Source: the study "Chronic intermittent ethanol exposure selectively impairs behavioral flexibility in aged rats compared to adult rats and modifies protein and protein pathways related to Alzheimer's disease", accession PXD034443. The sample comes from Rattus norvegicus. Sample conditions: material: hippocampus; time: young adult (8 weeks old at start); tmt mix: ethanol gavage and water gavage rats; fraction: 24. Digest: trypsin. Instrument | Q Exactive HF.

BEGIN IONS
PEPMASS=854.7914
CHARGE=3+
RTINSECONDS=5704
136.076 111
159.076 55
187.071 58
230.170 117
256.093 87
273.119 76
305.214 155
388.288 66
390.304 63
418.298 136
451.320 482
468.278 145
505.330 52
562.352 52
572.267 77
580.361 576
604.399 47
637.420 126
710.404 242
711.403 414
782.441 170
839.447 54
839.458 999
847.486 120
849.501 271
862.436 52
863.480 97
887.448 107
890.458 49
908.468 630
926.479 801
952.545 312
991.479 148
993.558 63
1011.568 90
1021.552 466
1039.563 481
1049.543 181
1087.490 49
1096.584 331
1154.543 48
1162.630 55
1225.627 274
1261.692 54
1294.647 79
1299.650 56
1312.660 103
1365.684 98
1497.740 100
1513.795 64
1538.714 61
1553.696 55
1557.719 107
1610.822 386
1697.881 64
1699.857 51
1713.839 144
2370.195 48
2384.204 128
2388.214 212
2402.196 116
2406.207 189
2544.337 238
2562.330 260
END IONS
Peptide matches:
1. [TMTpro]-YIEESIGESANLLGAMEK[TMTpro], very strong
Modified residues: a TMTpro tag on the N-terminus and a TMTpro tag on K18; Theoretical neutral mass: 2561.3544 Da; Mass error: -0.8 ppm; Matched intensity: 67%; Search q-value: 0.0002; Observed mass: 2561.352 Da; Order not fixed by the main ion series: I2-E3, A10-N11
Ions assigned: y5 at 839.46, b5 at 926.48, b5-18 at 908.47, y2 at 580.36, y1 at 451.32, b6 at 1039.56, b6-18 at 1021.55, y3 at 711.40, b12 at 1610.82, b7 at 1096.58, y6 at 952.55, b8 at 1225.63, b3 at 710.40, y4 at 782.44, intact tag at 305.21, b1 at 468.28, immonium Y at 136.08, b9 at 1312.66, b11 at 1497.74, b10-18 at 1365.68, a6 at 1011.57, b9-18 at 1294.65, int. SAN at 273.12, int. GE at 187.07, int. SA at 159.08, b4 at 839.45, y2-18 at 562.35